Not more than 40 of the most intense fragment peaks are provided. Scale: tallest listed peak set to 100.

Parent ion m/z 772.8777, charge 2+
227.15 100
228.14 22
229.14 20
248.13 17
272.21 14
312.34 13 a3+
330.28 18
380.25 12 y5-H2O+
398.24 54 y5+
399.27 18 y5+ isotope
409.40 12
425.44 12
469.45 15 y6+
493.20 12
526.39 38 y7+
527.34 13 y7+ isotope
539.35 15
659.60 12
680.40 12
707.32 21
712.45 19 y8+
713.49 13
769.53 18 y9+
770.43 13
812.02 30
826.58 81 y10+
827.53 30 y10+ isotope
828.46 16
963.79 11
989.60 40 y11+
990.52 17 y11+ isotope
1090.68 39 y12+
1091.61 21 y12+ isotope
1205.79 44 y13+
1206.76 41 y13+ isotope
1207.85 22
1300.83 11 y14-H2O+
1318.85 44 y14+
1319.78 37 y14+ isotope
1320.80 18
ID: IIIDTYGGWGAHGGGA
Estimated probability: 0.99
Other candidates: none close
Theoretical neutral mass: 1543.7419 Da | Intensity explained: 60% | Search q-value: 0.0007 | Precursor neutral mass: 1543.741 Da | Specificity: one end was not made by the enzyme | Order taken from the database: H12-A16

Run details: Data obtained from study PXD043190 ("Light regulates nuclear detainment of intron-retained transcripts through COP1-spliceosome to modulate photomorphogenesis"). Species: Arabidopsis thaliana. Sample conditions: genotype: DCS4 overexpression (Flag tag); treatment: immunoprecipitation bait DCS4 (Flag tag). The peptides result from digestion with trypsin. Mass spectrometer Orbitrap Fusion, fragmentation HCD. Fragments were measured at unit resolution, so match them within 0.5 m/z.